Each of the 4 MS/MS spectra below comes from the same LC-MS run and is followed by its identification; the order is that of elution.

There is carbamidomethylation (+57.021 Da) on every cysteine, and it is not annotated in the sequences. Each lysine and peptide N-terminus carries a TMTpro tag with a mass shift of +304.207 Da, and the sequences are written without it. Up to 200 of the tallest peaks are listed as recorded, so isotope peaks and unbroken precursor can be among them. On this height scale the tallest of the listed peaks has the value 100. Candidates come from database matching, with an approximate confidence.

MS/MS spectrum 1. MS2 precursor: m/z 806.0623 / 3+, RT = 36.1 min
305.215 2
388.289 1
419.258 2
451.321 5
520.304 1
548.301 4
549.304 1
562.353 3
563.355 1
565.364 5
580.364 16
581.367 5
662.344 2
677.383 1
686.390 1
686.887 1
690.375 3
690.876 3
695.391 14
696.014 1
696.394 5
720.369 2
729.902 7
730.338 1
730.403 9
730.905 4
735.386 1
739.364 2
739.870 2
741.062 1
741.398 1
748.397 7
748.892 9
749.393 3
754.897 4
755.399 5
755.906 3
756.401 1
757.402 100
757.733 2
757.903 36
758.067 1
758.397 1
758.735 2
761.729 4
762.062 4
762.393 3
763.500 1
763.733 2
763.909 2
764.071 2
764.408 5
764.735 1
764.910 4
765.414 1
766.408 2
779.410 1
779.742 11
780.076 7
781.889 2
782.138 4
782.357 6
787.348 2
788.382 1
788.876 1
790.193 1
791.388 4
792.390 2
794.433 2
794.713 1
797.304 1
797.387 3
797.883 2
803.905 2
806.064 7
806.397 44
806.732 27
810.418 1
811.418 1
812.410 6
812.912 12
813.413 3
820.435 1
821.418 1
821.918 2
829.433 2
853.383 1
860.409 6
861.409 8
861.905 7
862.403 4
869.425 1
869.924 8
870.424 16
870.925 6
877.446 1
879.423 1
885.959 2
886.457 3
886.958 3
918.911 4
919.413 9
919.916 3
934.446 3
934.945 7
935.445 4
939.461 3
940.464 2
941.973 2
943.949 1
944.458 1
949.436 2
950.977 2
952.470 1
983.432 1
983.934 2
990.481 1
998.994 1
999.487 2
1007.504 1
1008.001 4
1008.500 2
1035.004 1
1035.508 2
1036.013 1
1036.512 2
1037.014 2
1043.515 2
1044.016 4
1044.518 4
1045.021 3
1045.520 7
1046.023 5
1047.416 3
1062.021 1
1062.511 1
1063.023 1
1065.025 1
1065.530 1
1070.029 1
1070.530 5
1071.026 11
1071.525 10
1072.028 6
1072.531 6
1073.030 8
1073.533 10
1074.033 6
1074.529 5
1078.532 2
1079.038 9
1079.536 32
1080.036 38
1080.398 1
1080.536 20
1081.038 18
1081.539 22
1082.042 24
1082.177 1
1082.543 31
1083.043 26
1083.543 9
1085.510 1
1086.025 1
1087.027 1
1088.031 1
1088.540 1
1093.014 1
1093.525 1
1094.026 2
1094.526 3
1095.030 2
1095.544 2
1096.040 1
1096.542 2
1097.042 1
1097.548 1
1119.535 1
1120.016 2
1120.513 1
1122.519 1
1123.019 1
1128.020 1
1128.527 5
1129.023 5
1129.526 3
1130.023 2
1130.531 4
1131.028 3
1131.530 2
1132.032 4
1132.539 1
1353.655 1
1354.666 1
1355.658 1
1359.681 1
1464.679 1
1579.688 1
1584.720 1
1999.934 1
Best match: NENES[+79.9663]SKEDDEK [98%]
Formula: C78[13C]21H162N19[15N]6O41P
Calculated mass: 2415.1624 Da
From protein: HECT-type E3 ubiquitin transferase (PF3D7_0704600, C0H4K6)
Observed mass: 2415.165 Da
Peaks accounted for: y1 +K = 451.321, y2 +E = 580.364, y3 +D = 695.391, y4 +D = 810.418, y5 +E = 939.461, y6++ +K = 686.390, y7++ +S = 729.902, y10++ +NES[+79.9663] = 934.945, b1 +N = 419.258, b2 +E = 548.301, b3 +N = 662.344, b4 +E = 791.388, b7++ +S[+79.9663]SK = 739.364, b10++ +EDD = 918.911, b11++ +E = 983.432, y2-H2O = 562.353, y3-H2O = 677.383, y8-H3PO4++ = 764.408, y10-H3PO4++ = 885.959, b5-H3PO4 = 860.409, b7-H3PO4++ = 690.375, b8-H3PO4++ = 754.897, b9-H3PO4++ = 812.410, b10-H3PO4++ = 869.924, b11-H3PO4++ = 934.446, a2 = 520.304, p+++ = 806.064, cleaved tag = 305.215, b2 iso1 = 549.304, y2-H2O iso1 = 563.355, y2 iso1 = 581.367, y6++ iso1 = 686.887, b7-H3PO4++ iso1 = 690.876, y3 iso1 = 696.394, y7++ iso1 = 730.403, y7++ iso2 = 730.905, b7++ iso1 = 739.870, b8-H3PO4++ iso1 = 755.399, b8-H3PO4++ iso2 = 755.906, b8-H3PO4++ iso3 = 756.401, y8-H3PO4++ iso1 = 764.910, y8-H3PO4++ iso2 = 765.414, b4 iso1 = 792.390, y4 iso1 = 811.418, b10-H3PO4++ iso1 = 870.424, b10-H3PO4++ iso2 = 870.925, y10-H3PO4++ iso1 = 886.457, y10-H3PO4++ iso2 = 886.958, y10++ iso1 = 935.445, y5 iso1 = 940.464, b11++ iso1 = 983.934

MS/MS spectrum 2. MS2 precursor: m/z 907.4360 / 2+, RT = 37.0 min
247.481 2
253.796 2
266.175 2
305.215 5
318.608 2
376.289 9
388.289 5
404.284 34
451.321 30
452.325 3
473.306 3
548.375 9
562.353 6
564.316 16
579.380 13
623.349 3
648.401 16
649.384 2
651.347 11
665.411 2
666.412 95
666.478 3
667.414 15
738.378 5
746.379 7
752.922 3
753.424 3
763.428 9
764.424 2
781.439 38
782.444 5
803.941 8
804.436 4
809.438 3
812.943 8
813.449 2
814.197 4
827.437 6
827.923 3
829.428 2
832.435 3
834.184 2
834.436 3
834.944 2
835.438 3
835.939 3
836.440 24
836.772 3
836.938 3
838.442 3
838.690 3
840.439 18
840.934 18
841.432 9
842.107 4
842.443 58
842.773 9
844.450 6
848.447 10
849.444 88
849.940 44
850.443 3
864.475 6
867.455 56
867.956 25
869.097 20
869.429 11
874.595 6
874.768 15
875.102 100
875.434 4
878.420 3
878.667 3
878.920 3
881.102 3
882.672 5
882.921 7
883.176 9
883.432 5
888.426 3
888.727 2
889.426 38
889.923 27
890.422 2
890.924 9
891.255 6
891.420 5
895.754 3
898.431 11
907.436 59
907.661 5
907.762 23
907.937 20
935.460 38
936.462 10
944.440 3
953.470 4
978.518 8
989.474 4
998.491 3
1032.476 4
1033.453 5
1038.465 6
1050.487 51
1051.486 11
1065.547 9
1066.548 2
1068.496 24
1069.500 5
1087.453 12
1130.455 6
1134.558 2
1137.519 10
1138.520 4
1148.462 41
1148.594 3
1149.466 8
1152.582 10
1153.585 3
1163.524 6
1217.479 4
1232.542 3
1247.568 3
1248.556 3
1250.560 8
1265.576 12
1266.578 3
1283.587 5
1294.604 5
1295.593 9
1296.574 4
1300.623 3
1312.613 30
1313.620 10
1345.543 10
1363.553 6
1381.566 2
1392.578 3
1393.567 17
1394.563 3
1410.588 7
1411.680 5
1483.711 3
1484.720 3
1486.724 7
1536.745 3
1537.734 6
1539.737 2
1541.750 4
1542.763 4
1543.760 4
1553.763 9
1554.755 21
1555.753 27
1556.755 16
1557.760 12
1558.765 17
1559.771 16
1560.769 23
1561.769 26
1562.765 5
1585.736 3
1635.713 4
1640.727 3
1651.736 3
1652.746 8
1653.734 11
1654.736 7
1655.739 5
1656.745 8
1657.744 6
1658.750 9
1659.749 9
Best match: VCSSNT[+79.9663]DSQK [90%] / VCSSNTDS[+79.9663]QK [10%]
Formula: C58[13C]14H123N16[15N]4O29PS
Calculated mass: 1812.8574 Da
From protein: Uncharacterized protein (PF3D7_0821400, Q8IB48)
Observed mass: 1812.857 Da
Peaks accounted for, assuming the first: y1 +K = 451.321, y2 +Q = 579.380, y3 +S = 666.412, y4 +D = 781.439, y7 +SNT[+79.9663] = 1163.524, y8 +S = 1250.560, y9 +C = 1410.588, b1 +V = 404.284, b2 +C = 564.316, b3 +S = 651.347, b4 +S = 738.378, b7 +NT[+79.9663]D = 1148.462, b9 +SQ = 1363.553, y2-NH3 = 562.353, y3-H2O = 648.401, y3-NH3 = 649.384, y4-H2O = 763.428, y5-H3PO4 = 864.475, y5-H2O = 944.440, y6-H3PO4 = 978.518, y7-H3PO4 = 1065.547, y8-H3PO4 = 1152.582, y8-H2O = 1232.542, y9-H3PO4 = 1312.613, y9-H2O = 1392.578, y9-NH3 = 1393.567, b6-H3PO4 = 935.460, b7-H3PO4 = 1050.487, b7-H2O = 1130.455, b8-H3PO4 = 1137.519, b8-H2O = 1217.479, b9-H3PO4 = 1265.576, b9-H2O = 1345.543, a1 = 376.289, a3 = 623.349, p-H2O++ = 898.431, p++ = 907.436, cleaved tag = 305.215, y1 iso1 = 452.325, y3 iso1 = 667.414, y4 iso1 = 782.444, p++ iso1 = 907.937, b6-H3PO4 iso1 = 936.462, b7-H3PO4 iso1 = 1051.486, y7-H3PO4 iso1 = 1066.548, b8-H3PO4 iso1 = 1138.520, b7 iso1 = 1149.466, y8-H3PO4 iso1 = 1153.585, b9-H3PO4 iso1 = 1266.578, y9-H3PO4 iso1 = 1313.620, y9-NH3 iso1 = 1394.563

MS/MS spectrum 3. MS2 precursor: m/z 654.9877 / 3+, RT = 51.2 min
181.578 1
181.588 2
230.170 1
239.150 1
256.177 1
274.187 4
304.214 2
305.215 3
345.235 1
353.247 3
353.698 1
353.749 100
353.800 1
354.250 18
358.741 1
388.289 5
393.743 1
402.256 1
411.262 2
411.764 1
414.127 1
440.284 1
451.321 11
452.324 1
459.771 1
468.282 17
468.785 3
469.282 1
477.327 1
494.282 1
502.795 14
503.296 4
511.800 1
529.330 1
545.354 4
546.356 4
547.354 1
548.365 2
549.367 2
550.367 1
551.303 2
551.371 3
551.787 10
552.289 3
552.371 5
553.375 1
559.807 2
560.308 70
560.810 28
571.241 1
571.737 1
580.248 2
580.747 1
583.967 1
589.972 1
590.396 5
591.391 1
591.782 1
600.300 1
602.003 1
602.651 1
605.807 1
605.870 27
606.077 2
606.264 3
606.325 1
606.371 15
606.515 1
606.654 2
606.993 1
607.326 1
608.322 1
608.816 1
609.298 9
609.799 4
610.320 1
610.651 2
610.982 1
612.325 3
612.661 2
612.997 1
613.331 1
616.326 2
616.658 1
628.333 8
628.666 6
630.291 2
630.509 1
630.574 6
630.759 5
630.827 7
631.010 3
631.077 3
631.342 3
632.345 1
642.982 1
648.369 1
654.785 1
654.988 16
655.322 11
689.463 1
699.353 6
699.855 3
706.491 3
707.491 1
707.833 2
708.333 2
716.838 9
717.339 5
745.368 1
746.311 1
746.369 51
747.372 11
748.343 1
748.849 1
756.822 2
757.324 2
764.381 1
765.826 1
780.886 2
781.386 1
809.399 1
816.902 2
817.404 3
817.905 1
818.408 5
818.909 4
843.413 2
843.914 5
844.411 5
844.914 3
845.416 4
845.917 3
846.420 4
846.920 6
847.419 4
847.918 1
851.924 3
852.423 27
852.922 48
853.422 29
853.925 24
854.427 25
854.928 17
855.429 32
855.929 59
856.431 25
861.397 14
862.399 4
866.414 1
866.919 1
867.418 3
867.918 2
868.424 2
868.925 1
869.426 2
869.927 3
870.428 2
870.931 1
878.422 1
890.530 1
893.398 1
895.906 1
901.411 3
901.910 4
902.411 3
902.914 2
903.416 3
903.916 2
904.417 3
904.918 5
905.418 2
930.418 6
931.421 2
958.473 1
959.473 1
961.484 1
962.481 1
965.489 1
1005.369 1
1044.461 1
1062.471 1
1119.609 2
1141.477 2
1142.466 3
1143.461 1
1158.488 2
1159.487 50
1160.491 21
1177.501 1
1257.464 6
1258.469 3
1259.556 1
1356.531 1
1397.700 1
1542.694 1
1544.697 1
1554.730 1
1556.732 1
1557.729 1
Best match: YYDDS[+79.9663]NDVRK [99%]
Formula: C70[13C]14H130N17[15N]4O30P
Calculated mass: 1961.9381 Da
From protein: U3 small nucleolar RNA-associated protein 12, putative (PF3D7_1448000, Q8IKZ5)
Observed mass: 1961.941 Da
Peaks accounted for: y1 +K = 451.321, y2++ +R = 304.214, y3 +V = 706.491, y3++ = 353.749, y4++ +D = 411.262, y6++ +S[+79.9663]N = 551.787, y7++ +D = 609.298, y9++ +YD = 748.343, b1 +Y = 468.282, b3 +YD = 746.369, b4 +D = 861.397, b7 +S[+79.9663]ND = 1257.464, b8 +V = 1356.531, b9++ +R = 756.822, y2-NH3 = 590.396, y3-NH3 = 689.463, y3-NH3++ = 345.235, y4-H2O++ = 402.256, y5-NH3++ = 459.771, y6-H3PO4++ = 502.795, y7-H3PO4 = 1119.609, y7-H3PO4++ = 560.308, y9-H3PO4 = 1397.700, y9-H3PO4++ = 699.353, b5-H3PO4 = 930.418, b6-H3PO4 = 1044.461, b7-H3PO4 = 1159.487, b9-H3PO4++ = 707.833, a1 = 440.284, p+++ = 654.988, internal-VR = 256.177, cleaved tag = 305.215, y3++ iso1 = 354.250, y4++ iso1 = 411.764, y1 iso1 = 452.324, b1 iso1 = 469.282, y6-H3PO4++ iso1 = 503.296, y6++ iso1 = 552.289, y7-H3PO4++ iso1 = 560.810, y7++ iso1 = 609.799, p+++ iso1 = 655.322, y9-H3PO4++ iso1 = 699.855, y3 iso1 = 707.491, b9-H3PO4++ iso1 = 708.333, b3 iso1 = 747.372, y9++ iso1 = 748.849, b9++ iso1 = 757.324, b4 iso1 = 862.399, b5-H3PO4 iso1 = 931.421, b7-H3PO4 iso1 = 1160.491, b7 iso1 = 1258.469

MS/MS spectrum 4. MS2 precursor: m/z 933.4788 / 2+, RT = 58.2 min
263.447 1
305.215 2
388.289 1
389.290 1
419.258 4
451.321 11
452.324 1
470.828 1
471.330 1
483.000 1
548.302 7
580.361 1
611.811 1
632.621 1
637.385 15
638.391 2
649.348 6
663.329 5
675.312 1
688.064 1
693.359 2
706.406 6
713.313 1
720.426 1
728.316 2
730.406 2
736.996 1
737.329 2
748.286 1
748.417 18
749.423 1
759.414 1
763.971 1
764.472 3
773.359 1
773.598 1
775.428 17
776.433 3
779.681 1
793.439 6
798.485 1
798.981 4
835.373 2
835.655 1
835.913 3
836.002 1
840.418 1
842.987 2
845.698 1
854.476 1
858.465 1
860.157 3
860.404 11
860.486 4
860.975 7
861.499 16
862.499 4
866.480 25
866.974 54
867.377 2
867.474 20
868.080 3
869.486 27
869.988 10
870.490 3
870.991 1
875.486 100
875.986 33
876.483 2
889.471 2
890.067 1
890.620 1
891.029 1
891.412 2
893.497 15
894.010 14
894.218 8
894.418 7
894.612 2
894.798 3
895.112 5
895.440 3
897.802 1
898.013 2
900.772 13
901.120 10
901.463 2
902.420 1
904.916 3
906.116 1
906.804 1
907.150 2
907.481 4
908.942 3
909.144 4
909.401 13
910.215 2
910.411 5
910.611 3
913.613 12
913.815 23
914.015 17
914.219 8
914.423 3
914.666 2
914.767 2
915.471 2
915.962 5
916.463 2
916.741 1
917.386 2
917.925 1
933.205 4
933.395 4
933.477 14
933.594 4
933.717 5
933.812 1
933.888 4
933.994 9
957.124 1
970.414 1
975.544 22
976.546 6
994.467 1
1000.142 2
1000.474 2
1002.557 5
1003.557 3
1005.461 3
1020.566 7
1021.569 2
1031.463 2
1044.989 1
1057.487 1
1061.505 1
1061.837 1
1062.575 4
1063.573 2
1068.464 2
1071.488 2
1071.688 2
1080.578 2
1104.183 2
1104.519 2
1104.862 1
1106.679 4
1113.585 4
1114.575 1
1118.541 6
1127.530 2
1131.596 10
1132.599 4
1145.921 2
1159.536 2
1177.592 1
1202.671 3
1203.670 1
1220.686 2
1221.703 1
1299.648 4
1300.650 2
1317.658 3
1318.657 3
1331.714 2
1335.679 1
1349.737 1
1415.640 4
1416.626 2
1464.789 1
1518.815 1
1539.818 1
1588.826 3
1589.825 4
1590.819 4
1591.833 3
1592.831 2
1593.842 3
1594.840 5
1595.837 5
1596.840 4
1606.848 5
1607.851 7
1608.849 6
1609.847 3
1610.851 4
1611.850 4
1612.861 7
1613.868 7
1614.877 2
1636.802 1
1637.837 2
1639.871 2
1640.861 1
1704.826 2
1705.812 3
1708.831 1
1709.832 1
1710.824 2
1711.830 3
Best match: NETVLNSS[+79.9663]GEK [99%]
Formula: C63[13C]14H131N16[15N]4O30P
Calculated mass: 1864.9429 Da
From protein: THUMP domain-containing protein (PF3D7_1249100, Q8I4U3)
Observed mass: 1864.943 Da
Peaks accounted for: y1 +K = 451.321, y2 +E = 580.361, y3 +G = 637.385, y5 +SS[+79.9663] = 891.412, y6 +N = 1005.461, y7 +L = 1118.541, b1 +N = 419.258, b2 +E = 548.302, b3 +T = 649.348, b4 +V = 748.417, b5 +L = 861.499, b6 +N = 975.544, b7 +S = 1062.575, b10 +S[+79.9663]GE = 1415.640, y4-H3PO4 = 706.406, y5-H3PO4 = 793.439, y6-H3PO4 = 907.481, y7-H3PO4 = 1020.566, y9-H3PO4 = 1220.686, b4-H2O = 730.406, b8-H3PO4 = 1131.596, b10-H3PO4 = 1317.658, a4 = 720.426, p++ = 933.477, cleaved tag = 305.215, y1 iso1 = 452.324, y3 iso1 = 638.391, b4 iso1 = 749.423, b5 iso1 = 862.499, b6 iso1 = 976.546, y7-H3PO4 iso1 = 1021.569, b7 iso1 = 1063.573, b8-H3PO4 iso1 = 1132.599, b10-H3PO4 iso1 = 1318.657

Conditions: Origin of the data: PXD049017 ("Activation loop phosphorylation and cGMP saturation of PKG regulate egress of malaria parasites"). Taxonomy: Plasmodium falciparum 3D7. Sample details: strain: 3D7; material: schizonts; treatment: compound 2 for 2 h then washout for 15 min; extract: phosphopeptides (SMOAC TiO2 and Fe-NTA), high pH reversed-phase fraction; tmt mix: PKG-GFP control, pkg T695A and pkg T695E lines (rapamycin treated), 3 biological x 2 technical replicates; fraction: 4. The peptides come from proteins digested with trypsin. Data were collected with CID fragmentation on Orbitrap Eclipse.